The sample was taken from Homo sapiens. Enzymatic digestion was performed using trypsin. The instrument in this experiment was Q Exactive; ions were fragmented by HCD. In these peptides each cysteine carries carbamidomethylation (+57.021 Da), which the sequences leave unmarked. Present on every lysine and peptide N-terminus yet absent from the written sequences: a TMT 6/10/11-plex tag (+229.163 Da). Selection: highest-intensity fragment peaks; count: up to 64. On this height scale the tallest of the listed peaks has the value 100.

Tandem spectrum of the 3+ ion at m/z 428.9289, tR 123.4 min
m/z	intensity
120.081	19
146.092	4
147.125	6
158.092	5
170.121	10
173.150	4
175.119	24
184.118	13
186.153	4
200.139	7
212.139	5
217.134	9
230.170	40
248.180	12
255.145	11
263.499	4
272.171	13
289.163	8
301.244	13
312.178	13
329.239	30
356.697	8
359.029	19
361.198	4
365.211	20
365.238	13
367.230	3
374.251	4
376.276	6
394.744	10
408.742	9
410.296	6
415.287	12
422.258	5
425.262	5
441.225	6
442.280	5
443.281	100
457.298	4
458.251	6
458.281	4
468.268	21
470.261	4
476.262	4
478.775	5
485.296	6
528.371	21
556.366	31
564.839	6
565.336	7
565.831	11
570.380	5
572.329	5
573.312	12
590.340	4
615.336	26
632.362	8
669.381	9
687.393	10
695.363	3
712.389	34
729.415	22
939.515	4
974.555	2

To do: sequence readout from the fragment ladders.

For precursor m/z 428.9289 and charge 3+: neutral mass 1283.765 Da.

Reading from the C-terminal end, the y series starts at water plus a proton (19.018):
y1 175.119: +156.101 = R
y2 272.171: +97.052 = P
y4 485.296: +213.125 = a gap that could be G + R, or N + V
y5 632.362: +147.066 = F
y6 729.415: +97.053 = P
Remainder from the last y ion to MH+: 555.36 = unidentified residues

b series from the N-terminal end, starting value H+ (1.007):
b1 329.239: +328.232 = V with the terminal +229.16
b2 443.281: +114.042 = N
b3 556.366: +113.085 = L/I

From these steps alone: VNLPF(213.125 Da)PR. Each L may be isoleucine.

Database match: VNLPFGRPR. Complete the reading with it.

213.125: GR, 213.123 by calculation
The whole peptide comes to 1283.767 Da, against 1283.765 measured.

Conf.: 99%
Annotation:
175.119 y1
272.171 y2
485.296 y4
632.362 y5
729.415 y6
365.211 y6++
478.775 y8++
329.239 b1
443.281 b2
556.366 b3
158.092 y1-NH3
255.145 y2-NH3
468.268 y4-NH3
615.336 y5-NH3
712.389 y6-NH3
356.697 y6-NH3++
939.515 y8-NH3
470.261 y8-NH3++
301.244 a1
415.287 a2
528.371 a3
361.198 int. FGR
458.251 int. PFGR
120.081 imm(F)
230.170 whole tag